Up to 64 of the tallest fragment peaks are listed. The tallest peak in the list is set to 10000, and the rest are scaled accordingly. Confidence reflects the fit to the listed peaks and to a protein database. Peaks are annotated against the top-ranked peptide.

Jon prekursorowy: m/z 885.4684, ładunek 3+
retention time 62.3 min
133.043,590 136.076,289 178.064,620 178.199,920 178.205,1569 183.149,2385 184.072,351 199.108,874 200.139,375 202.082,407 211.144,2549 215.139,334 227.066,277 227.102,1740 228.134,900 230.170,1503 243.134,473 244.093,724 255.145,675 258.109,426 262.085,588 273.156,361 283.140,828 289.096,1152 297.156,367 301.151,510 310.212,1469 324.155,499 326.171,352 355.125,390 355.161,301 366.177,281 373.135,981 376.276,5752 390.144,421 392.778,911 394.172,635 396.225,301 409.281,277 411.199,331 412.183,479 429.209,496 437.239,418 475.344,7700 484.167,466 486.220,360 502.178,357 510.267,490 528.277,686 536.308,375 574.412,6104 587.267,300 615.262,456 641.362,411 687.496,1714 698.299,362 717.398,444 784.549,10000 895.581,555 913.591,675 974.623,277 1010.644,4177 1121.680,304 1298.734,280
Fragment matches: 784.549 y5, 475.344 y2, 574.412 y3, 376.276 y1, 1010.644 y7, 211.144 int PL, 183.149 int PL-CO, 227.102 int PE, 687.496 y4, 230.170 tag ion, 310.212 int PLV, 289.096 int C[Carbamidomethyl]Q, 373.135 int EDQ, 392.778 y5++, 228.134 int VQ, 199.108 int PE-CO, 283.140 b4-H2O, 244.093 int DQ, 528.277 b6, 913.591 y6, 133.043 imm. C(cam), 262.085 int TC[Carbamidomethyl], 895.581 y6-H2O, 301.151 b4, 324.155 int PEP, 429.209 b5, 510.267 b6-H2O, 412.183 b5-NH3, 243.134 int LE, 258.109 int QE, 390.144 int TC[Carbamidomethyl]Q, 437.239 int PEPL, 641.362 b7, 202.082 b3, 355.125 int EDQ-H2O, 200.139 int VQ-CO, 536.308 int PEPLV, 273.156 a4, 486.220 int LEDQ, 502.178 int EDQE, 184.072 b3-H2O, 215.139 int LT, 411.199 b5-H2O, 1121.680 y8-NH3, 355.161 int QPE, 1298.734 y9, 409.281 int PLVV
Candidate: GGSVQVLEDQELTC[Carbamidomethyl]QPEPLVVK[TMT6plex] - 99%
PTMs: carbamidomethylation on C14 and a TMT 6/10/11-plex tag on K22 | Elemental formula: C112[13C]4H193N28[15N]O39S | Mass error: -0.1 ppm | Intensity explained: 88% | Bonds covered: 13 of 21 | Measured neutral mass: 2653.383 Da

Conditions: Sampled organism(s): Mus musculus. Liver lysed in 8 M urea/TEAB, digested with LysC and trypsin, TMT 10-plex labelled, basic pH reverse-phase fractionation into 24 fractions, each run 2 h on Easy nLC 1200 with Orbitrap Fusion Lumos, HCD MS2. Sample conditions: run type: fraction series; material: liver; genotype: Hlcs floxed; time: 24 h fasted; tmt mix: eGFP-injected control and iCre-injected Hlcs liver knockout; fraction: 24. Protease for the digest: trypsin. The fragmentation method was HCD, and the measurements were made on Orbitrap Fusion Lumos.